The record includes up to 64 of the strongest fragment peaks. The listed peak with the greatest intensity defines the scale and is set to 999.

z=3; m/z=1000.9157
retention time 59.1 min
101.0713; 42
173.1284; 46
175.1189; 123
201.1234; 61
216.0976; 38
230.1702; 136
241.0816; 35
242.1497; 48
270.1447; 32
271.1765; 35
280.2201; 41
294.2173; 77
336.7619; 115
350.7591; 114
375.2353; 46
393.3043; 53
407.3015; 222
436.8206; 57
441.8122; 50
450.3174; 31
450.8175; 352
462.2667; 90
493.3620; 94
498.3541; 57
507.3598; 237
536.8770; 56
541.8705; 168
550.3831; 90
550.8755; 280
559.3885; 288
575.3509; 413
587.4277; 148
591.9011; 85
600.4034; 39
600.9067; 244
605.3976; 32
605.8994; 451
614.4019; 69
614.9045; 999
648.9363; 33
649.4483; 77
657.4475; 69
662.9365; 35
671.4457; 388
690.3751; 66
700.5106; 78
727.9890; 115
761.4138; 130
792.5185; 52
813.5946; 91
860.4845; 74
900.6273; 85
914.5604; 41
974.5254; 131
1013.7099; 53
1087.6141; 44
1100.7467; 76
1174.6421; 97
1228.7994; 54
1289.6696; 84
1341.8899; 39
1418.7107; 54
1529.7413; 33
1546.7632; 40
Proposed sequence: [TMT6plex]-K[TMT6plex]IISLSQLLQEDSLNVADLSSLR
ID confidence: 99%
Calculated monoisotopic mass: 2999.7272 Da
From protein: Proteasome activator complex subunit 2 (Psme2, P97372)
Position in protein: 39-61
Measured neutral mass: 2999.725 Da
Peak identities: 101.0713 immonium Q; 173.1284 int IS-CO; 175.1189 y1; 201.1234 int IS; 216.0976 int SQ; 230.1702 whole tag; 242.1497 int QL; 271.1765 y2-NH3; 294.2173 b1 2+; 350.7591 b2 2+; 375.2353 y3; 407.3015 b3 2+; 441.8122 b4-H2O 2+; 450.8175 b4 2+; 462.2667 y4; 498.3541 b5-H2O 2+; 507.3598 b5 2+; 541.8705 b6-H2O 2+; 550.8755 b6 2+; 575.3509 y5; 587.4277 b1; 605.8994 b7-H2O 2+; 614.9045 b7 2+; 662.9365 b8-NH3 2+; 671.4457 b8 2+; 690.3751 y6; 700.5106 b2; 727.9890 b9 2+; 761.4138 y7; 813.5946 b3; 860.4845 y8; 900.6273 b4; 974.5254 y9; 1013.7099 b5; 1087.6141 y10; 1100.7467 b6; 1174.6421 y11; 1228.7994 b7; 1289.6696 y12; 1341.8899 b8; 1418.7107 y13; 1529.7413 y14-NH3; 1546.7632 y14

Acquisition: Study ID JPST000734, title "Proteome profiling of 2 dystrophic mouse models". Sample: Mus musculus. Muscle cryosections lysed in SDS, filter-aided digestion with trypsin, TMT10plex labelling, IPG-IEF pH 3.7-4.9 peptide fractionation; nanoLC C18 with DMSO/formic acid gradient, Q Exactive data-dependent top-5 HCD. Sample conditions: strain: C57BL/6 background; material: tibialis anterior muscle; health: mixed: healthy and Duchenne muscular dystrophy models; multiplexed genotypes: wild type, mdx, mdx52 (3 mice each); fraction: IEF fraction 57. The digest was prepared with trypsin. Instrument: Q Exactive (fragmentation by HCD).